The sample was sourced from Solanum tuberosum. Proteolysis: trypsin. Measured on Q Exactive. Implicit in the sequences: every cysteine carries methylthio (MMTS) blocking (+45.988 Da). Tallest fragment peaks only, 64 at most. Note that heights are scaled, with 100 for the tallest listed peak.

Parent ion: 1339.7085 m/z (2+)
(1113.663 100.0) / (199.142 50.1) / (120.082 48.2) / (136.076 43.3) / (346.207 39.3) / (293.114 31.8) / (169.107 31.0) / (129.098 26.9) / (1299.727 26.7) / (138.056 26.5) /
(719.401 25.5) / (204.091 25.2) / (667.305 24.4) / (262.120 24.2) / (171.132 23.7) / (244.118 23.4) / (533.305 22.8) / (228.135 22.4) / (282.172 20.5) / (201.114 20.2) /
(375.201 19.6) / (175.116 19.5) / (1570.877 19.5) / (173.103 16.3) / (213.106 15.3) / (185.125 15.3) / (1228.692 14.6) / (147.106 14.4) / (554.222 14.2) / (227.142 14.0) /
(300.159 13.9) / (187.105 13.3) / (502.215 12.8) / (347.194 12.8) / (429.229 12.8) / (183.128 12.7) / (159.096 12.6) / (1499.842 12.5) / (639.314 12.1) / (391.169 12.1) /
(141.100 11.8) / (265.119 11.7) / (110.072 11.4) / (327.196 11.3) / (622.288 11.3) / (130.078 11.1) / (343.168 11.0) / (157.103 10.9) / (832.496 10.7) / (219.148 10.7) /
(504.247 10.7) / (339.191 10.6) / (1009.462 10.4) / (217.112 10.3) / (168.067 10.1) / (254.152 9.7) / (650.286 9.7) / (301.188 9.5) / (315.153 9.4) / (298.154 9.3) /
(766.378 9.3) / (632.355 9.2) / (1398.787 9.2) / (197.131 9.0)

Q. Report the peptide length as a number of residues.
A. 26 amino acid residues.

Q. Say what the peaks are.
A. F immonium 120.082 | Y immonium 136.076 | y1 175.116 | int(GAV) 228.135 | a2 265.119 | b2 293.114 | int(FNL) 375.201 | int(EFNL) 504.247 | y5 533.305 | b4 554.222 | a5 639.314 | b5-NH3 650.286 | b5 667.305 | y7 719.401 | b6 766.378 | y8 832.496 | b9 1009.462 | y11 1113.663 | y12 1228.692 | y13 1299.727 | y14 1398.787 | y15 1499.842 | y16 1570.877

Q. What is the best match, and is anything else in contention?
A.
  YEFNLVDGAVATVADPALLSVSVATR | 0.99

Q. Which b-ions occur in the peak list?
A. b2, b4, b5, b6 and b9.

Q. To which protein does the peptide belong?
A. Patatin group A-3 (Q2MY58), residues 210 to 235 (other genes whose proteins hold it: 8).

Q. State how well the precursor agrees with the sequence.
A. The expected m/z is 1339.7054, making the error +2.3 ppm.

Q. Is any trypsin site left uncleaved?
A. The peptide contains none.